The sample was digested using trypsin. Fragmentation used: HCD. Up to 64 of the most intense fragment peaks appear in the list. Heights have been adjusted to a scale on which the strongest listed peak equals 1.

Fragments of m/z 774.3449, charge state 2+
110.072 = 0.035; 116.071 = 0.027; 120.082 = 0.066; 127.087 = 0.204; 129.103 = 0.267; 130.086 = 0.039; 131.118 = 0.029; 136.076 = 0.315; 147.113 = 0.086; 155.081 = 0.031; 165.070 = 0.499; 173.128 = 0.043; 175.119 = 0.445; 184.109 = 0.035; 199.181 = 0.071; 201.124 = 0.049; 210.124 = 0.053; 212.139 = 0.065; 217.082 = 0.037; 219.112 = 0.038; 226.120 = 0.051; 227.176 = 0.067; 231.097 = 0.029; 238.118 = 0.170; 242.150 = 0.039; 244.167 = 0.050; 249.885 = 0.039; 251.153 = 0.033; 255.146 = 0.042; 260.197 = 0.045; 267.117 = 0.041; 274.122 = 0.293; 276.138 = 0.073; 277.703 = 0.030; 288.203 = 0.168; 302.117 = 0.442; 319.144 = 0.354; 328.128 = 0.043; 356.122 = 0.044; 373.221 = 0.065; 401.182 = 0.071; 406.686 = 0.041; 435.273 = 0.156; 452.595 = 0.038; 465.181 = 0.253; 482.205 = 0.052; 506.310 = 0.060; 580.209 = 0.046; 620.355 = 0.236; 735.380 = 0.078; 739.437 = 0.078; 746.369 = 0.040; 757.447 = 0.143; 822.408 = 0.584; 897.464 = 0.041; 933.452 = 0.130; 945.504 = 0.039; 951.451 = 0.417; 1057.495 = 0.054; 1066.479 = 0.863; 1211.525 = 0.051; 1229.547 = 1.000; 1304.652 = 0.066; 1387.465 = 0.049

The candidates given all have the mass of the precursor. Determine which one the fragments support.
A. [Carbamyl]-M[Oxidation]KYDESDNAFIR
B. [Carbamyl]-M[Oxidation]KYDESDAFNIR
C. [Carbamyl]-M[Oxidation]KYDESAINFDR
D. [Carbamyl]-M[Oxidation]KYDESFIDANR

The answer is [Carbamyl]-M[Oxidation]KYDESDNAFIR, option A. Tally of matched b and y ions: 12 for A, 10 for B, 8 for C and 8 for D.

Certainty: 0.98
Peak labels: 120.082 Imm-F | 136.076 Imm-Y | 175.119 y1+ | 217.082 internal ES | 219.112 internal AF | 255.146 b2-CH4SO+ | 288.203 y2+ | 302.117 b2-NH3+ | 319.144 b2+ | 435.273 y3+ | 465.181 b3-NH3+ | 482.205 b3+ | 506.310 y4+ | 580.209 b4-NH3+ | 620.355 y5+ | 735.380 y6+ | 822.408 y7+ | 933.452 y8-H2O+ | 951.451 y8+ | 1066.479 y9+ | 1211.525 y10-H2O+ | 1229.547 y10+